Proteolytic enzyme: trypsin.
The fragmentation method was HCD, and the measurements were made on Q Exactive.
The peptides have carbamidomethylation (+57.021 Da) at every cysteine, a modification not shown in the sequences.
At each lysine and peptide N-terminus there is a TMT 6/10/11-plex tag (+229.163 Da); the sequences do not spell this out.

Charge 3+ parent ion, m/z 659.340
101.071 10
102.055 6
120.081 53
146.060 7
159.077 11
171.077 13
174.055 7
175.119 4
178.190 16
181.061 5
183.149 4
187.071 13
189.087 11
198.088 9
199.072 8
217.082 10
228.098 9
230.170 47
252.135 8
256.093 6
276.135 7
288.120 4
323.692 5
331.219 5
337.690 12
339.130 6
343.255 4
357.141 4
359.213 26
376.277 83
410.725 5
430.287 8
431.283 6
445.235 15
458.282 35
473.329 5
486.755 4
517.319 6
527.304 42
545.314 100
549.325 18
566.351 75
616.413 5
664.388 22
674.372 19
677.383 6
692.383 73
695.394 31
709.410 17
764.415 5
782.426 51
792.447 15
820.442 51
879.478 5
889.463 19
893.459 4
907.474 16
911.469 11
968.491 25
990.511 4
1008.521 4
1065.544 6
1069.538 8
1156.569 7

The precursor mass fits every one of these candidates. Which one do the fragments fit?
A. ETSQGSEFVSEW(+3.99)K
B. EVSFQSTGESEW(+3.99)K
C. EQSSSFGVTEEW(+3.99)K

The answer is B.

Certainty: 0.90
Fragment assignments:
545.31: b3
376.28: y1
566.35: y2
692.38: b4
120.08: immonium F
782.43: y4
820.44: b5
230.17: cleaved tag
527.30: b3-18
458.28: b2
695.39: y3
359.21: b1
968.49: y6
664.39: a4
674.37: b4-18
889.46: b6-18
549.33: y2-17
907.47: b6
792.45: a5
187.07: int(GE)
171.08: int(ST-18)
911.47: y5
189.09: int(ST)
159.08: int(TG)
101.07: immonium Q
217.08: int(ES)
1069.54: y7
199.07: int(ES-18)
430.29: a2
1156.57: y8
276.14: int(FQ)
677.38: y3-18
102.06: immonium E
1065.54: b8
517.32: a3
764.42: y4-18
879.48: a6
331.22: a1
893.46: y5-18
288.12: int(TGE)
990.51: b7-18
1008.52: b7